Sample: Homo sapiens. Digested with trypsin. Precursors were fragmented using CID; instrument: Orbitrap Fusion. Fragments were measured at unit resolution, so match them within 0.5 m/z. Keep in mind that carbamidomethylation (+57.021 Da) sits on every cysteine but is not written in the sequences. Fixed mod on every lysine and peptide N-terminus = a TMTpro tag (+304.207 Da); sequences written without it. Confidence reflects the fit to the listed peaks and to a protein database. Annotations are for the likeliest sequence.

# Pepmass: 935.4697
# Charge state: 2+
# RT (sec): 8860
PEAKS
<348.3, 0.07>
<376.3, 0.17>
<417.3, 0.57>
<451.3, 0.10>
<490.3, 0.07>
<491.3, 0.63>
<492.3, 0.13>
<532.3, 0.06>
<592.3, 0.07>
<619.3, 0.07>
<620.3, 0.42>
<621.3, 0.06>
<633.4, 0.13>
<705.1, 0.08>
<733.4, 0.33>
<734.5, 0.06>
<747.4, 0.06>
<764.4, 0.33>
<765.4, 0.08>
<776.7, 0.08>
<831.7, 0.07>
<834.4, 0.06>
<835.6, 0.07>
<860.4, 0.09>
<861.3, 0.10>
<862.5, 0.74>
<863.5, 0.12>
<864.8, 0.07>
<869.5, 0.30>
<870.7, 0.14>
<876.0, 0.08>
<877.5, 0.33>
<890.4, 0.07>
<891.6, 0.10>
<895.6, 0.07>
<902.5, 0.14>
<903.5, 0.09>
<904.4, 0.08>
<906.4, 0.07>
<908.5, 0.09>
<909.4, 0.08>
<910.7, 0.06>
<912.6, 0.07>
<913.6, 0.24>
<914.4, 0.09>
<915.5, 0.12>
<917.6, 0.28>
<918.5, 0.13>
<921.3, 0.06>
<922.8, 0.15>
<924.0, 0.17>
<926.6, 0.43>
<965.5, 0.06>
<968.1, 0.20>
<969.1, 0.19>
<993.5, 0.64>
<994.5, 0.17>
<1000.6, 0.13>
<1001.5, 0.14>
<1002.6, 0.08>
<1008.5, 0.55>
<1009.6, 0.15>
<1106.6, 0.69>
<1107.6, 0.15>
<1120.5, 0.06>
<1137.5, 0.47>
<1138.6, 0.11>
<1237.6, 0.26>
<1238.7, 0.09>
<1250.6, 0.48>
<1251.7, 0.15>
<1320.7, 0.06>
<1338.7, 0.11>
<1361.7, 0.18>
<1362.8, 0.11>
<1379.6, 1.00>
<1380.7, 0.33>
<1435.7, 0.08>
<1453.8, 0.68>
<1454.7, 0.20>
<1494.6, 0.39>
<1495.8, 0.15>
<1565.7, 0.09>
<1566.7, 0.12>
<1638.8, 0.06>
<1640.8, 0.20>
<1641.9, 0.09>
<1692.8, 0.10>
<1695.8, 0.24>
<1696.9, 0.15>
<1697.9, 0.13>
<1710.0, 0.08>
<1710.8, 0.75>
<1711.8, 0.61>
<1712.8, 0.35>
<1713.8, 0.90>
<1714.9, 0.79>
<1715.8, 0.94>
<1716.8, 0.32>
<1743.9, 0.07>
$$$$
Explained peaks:
348.3  a1
376.3  b1
417.3  y3
491.3  b2
492.3  b2 iso1
532.3  y4
592.3  a3
620.3  b3
621.3  b3 iso1
633.4  y5
733.4  b4
734.5  b4 iso1
747.4  y6-NH3
764.4  y6
765.4  y6 iso1
834.4  a5
860.4  y7-NH3
862.5  b5
863.5  b5 iso1
877.5  y7
926.6  prec-H2O^2
965.5  a6
993.5  b6
994.5  b6 iso1
1008.5  y8
1009.6  y8 iso1
1106.6  b7
1107.6  b7 iso1
1120.5  y9-NH3
1137.5  y9
1138.6  y9 iso1
1237.6  b8
1238.7  b8 iso1
1250.6  y10
1251.7  y10 iso1
1320.7  b9-H2O
1338.7  b9
1361.7  y11-H2O
1362.8  y11-H2O iso1
1379.6  y11
1380.7  y11 iso1
1435.7  b10-H2O
1453.8  b10
1454.7  b10 iso1
1494.6  y12
1495.8  y12 iso1
1566.7  b11
1695.8  b12
1696.9  b12 iso1
Possible peptides: {"ADEIEMIMTDLER": "99%"}
Chemical formula: C72[13C]7H133N17[15N]2O28S2; Theoretical neutral mass: 1868.9184 Da; Precursor error: +3.4 ppm; Backbone bonds with an ion: 12 of 12; Protein: Homeobox protein cut-like 1 (CUX1, P39880); Position in protein: 226-238; Taxon: Homo sapiens; Residues whose order the peaks leave open: none